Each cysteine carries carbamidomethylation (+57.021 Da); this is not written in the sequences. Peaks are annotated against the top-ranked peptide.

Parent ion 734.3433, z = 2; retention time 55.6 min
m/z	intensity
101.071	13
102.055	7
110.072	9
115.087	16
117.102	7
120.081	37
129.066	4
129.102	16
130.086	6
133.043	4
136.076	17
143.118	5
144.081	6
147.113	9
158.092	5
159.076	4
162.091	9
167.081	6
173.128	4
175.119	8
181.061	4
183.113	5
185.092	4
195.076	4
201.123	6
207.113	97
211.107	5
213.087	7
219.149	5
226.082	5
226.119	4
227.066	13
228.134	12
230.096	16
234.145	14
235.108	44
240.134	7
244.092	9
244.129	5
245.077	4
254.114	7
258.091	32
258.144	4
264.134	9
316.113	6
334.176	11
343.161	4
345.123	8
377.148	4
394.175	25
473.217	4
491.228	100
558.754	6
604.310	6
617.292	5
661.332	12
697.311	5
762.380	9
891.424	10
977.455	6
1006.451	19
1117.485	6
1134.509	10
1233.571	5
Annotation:
y(1) +K 147.113
y(2) +S 234.145
y(3) +C 394.175
y(4) +P 491.228
y(5) +L 604.310
y(6) +G 661.332
y(7) +T 762.380
y(8) +E 891.424
y(9) +D 1006.451
y(10) +Q 1134.509
y(11) +V 1233.571
y(11) 2+ 617.292
b(2) +SF 235.108
b(3) +V 334.176
b(9) 977.455
y(1)-H2O 129.102
y(1)-NH3 130.086
y(3)-NH3 377.148
y(4)-H2O 473.217
y(10)-NH3 1117.485
y(10)-H2O 2+ 558.754
a(2) 207.113
internal TG 159.076
internal DE-H2O 227.066
internal VQ 228.134
internal PC-CO 230.096
internal QD 244.092
internal DE 245.077
internal PC 258.091
internal VQD 343.161
internal PCS 345.123
imm. Q 101.071
imm. E 102.055
imm. F 120.081
imm. C(cam) 133.043
Ranking:
1. SFVQDETGLPCSK (prob. 0.99)
Modifications: only the fixed ones; Monoisotopic mass: 1466.6711 Da; Precursor error: +0.6 ppm; Explained intensity: 76%; Protein match: BMA-PRP-21, isoform a (bma-prp-21, A0A0J9Y816); Organism: Brugia malayi; Stretches of unproven order: S1-F2

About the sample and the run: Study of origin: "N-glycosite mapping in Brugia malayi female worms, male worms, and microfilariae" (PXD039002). The sample derives from Brugia malayi. Sample conditions: material: microfilariae; time: microfilariae; treatment: PNGase F deglycosylation in 18O water; extract: total tryptic peptides (no enrichment). Digest: trypsin. Spectra were recorded on Q Exactive using HCD fragmentation.